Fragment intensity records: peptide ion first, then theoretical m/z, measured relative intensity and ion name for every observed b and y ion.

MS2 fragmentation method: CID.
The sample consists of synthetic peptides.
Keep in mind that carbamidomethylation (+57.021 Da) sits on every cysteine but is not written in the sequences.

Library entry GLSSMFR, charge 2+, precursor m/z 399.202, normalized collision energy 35
<peaks>
171.113 | 0.27 <b2>
175.119 | 0.01 <y1>
258.145 | 0.05 <b3>
314.150 | 0.06 <y5²⁺>
322.187 | 0.04 <y2>
345.177 | 0.02 <b4>
370.692 | 0.06 <y6²⁺>
453.228 | 0.04 <y3>
476.217 | 0.02 <b5>
540.260 | 0.07 <y4>
627.292 | 1.00 <y5>
</peaks>

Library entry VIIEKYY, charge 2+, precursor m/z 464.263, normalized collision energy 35
<peaks>
182.081 | 0.06 <y1>
213.160 | 0.32 <b2>
326.244 | 0.04 <b3>
358.187 | 0.06 <y5²⁺>
373.726 | 0.04 <b6²⁺>
414.729 | 0.05 <y6²⁺>
455.286 | 0.10 <b4>
473.239 | 0.02 <y3>
602.282 | 0.13 <y4>
715.366 | 1.00 <y5>
746.445 | 0.08 <b6>
828.450 | 0.02 <y6>
</peaks>

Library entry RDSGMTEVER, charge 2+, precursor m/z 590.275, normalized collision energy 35
<peaks>
175.119 | 0.23 <y1>
272.135 | 0.22 <b2>
304.162 | 0.05 <y2>
359.167 | 0.05 <b3>
389.163 | 0.01 <b7²⁺>
403.230 | 0.57 <y3>
416.189 | 0.04 <b4>
438.698 | 0.03 <b8²⁺>
454.711 | 0.01 <y8²⁺>
503.219 | 0.02 <b9²⁺>
512.224 | 0.03 <y9²⁺>
532.273 | 0.26 <y4>
547.229 | 0.15 <b5>
633.320 | 0.09 <y5>
648.277 | 0.11 <b6>
764.361 | 0.06 <y6>
777.320 | 0.90 <b7>
821.382 | 0.15 <y7>
876.388 | 0.35 <b8>
908.414 | 0.56 <y8>
1005.431 | 1.00 <b9>
1023.441 | 0.38 <y9>
</peaks>

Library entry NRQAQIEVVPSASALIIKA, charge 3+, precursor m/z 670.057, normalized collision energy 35
<peaks>
218.150 | 0.06 <y2>
331.234 | 0.03 <y3>
399.210 | 0.01 <b3>
420.720 | 0.06 <b7²⁺>
444.318 | 0.09 <y4>
470.247 | 0.49 <b4>
485.800 | 0.51 <y10²⁺>
519.788 | 0.72 <b9²⁺>
535.334 | 0.07 <y11²⁺>
557.402 | 0.05 <y5>
568.315 | 0.05 <b10²⁺>
584.869 | 0.03 <y12²⁺>
598.306 | 0.14 <b5>
611.831 | 0.12 <b11²⁺>
628.439 | 0.10 <y6>
647.349 | 0.22 <b12²⁺>
649.390 | 0.18 <y13²⁺>
690.865 | 0.05 <b13²⁺>
705.932 | 0.04 <y14²⁺>
711.390 | 0.04 <b6>
715.471 | 0.11 <y7>
726.384 | 0.10 <b14²⁺>
769.961 | 0.07 <y15²⁺>
782.926 | 0.22 <b15²⁺>
786.508 | 0.07 <y8>
805.480 | 0.03 <y16²⁺>
839.468 | 0.39 <b16²⁺>
840.432 | 0.20 <b7>
869.509 | 0.05 <y17²⁺>
873.540 | 0.04 <y9>
896.010 | 1.00 <b17²⁺>
939.501 | 0.11 <b8>
947.560 | 0.03 <y18²⁺>
960.057 | 0.11 <b18²⁺>
970.593 | 0.77 <y10>
1038.569 | 0.20 <b9>
1069.662 | 0.03 <y11>
1168.730 | 0.02 <y12>
</peaks>

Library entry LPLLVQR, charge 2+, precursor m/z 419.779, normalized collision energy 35
<peaks>
175.119 | 0.02 <y1>
211.144 | 0.13 <b2>
303.178 | 0.05 <y2>
314.711 | 0.04 <y5²⁺>
324.228 | 0.10 <b3>
363.237 | 1.00 <y6²⁺>
402.246 | 0.22 <y3>
437.312 | 0.05 <b4>
515.330 | 0.23 <y4>
536.381 | 0.02 <b5>
628.414 | 0.30 <y5>
664.439 | 0.01 <b6>
725.467 | 0.09 <y6>
</peaks>

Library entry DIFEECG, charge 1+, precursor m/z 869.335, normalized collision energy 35
<peaks>
365.113 | 0.08 <y3>
376.187 | 0.04 <b3>
494.155 | 0.08 <y4>
505.229 | 0.10 <b4>
634.272 | 0.66 <b5>
641.224 | 0.33 <y5>
754.308 | 0.02 <y6>
794.303 | 1.00 <b6>
</peaks>

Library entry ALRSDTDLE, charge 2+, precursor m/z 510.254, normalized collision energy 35
<peaks>
148.060 | 0.09 <y1>
185.128 | 0.02 <b2>
261.145 | 0.12 <y2>
341.230 | 0.07 <b3>
376.171 | 0.02 <y3>
380.185 | 0.07 <b7²⁺>
418.193 | 0.07 <y7²⁺>
428.262 | 0.29 <b4>
436.727 | 0.67 <b8²⁺>
474.735 | 0.03 <y8²⁺>
477.219 | 0.04 <y4>
543.289 | 0.03 <b5>
644.336 | 0.09 <b6>
679.278 | 0.06 <y6>
759.363 | 0.43 <b7>
835.379 | 0.05 <y7>
872.447 | 1.00 <b8>
</peaks>